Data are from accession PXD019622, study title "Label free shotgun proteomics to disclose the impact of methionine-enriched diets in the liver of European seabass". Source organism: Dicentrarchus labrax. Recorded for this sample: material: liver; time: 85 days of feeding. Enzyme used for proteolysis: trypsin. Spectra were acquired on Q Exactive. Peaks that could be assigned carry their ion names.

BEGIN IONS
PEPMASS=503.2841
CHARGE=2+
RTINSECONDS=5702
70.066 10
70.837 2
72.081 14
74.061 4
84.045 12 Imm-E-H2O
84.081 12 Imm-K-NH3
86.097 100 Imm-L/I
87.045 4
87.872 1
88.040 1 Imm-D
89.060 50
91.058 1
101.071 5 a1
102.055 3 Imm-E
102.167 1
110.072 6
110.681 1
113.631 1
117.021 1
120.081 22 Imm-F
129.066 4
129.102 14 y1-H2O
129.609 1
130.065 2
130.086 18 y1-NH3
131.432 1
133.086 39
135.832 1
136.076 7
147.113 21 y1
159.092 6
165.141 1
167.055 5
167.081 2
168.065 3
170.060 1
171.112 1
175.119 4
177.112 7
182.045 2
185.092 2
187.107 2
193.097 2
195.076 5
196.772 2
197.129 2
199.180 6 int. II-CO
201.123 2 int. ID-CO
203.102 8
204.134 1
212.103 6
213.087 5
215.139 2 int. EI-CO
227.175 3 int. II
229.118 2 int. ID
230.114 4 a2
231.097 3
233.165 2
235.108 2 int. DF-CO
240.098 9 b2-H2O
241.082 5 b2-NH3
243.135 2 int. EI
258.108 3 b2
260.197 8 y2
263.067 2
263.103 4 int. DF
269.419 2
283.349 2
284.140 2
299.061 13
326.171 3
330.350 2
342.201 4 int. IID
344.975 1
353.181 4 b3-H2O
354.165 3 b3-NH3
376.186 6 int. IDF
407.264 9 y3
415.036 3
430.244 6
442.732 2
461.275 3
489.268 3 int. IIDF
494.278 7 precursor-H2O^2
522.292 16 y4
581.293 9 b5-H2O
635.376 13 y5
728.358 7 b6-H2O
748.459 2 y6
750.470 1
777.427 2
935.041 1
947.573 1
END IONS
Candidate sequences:
1. QEIIDFIK 99%
Modified residues: none | Monoisotopic mass: 1004.5542 Da | Error: -0.6 ppm | Bonds covered: 6 of 7 | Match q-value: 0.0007 | From protein: Geranylgeranyl transferase type-2 subunit beta (rabggtb, A0A8C4ITZ9) | Position in protein: 73-80 | Order not shown by the fragments: Q1-E2